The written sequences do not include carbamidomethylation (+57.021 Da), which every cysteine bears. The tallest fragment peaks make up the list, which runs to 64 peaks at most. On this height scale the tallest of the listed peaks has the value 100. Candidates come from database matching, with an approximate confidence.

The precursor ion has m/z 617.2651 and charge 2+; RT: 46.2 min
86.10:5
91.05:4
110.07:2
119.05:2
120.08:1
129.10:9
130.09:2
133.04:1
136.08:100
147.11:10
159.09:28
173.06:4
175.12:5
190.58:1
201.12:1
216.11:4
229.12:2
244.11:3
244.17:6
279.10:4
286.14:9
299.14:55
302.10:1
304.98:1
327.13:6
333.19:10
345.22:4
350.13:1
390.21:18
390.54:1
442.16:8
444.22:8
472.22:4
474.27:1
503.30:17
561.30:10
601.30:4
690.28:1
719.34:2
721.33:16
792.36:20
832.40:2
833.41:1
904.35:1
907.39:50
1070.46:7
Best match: YYDACSEGLR
Assignment confidence: confident, 99%
Competing matches: none close
Chemical formula: C52H76N14O19S | Mass error: +2.0 ppm | Matched intensity: 65% | Neutral mass: 1232.516 Da | Residues the ladder does not order: G8-L9
Annotated peaks: imm. L/I at 86.10; imm. C(cam) at 133.04; imm. Y at 136.08; y1 at 175.12; int YD at 279.10; a2 at 299.14; b2 at 327.13; y3 at 345.22; int YDA at 350.13; b3 at 442.16; y4 at 474.27; y5 at 561.30; y6 at 721.33; y7 at 792.36; y8 at 907.39; y9 at 1070.46

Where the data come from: This sample is of Homo sapiens origin. The sample: material: peripheral blood mononuclear cell nuclear extract; treatment: none (nuclear proteome); extract: nuclear extract, FASP digest; method: label-free, SAX fractionation; fraction: SAX pH 6. Ions fragmented via HCD.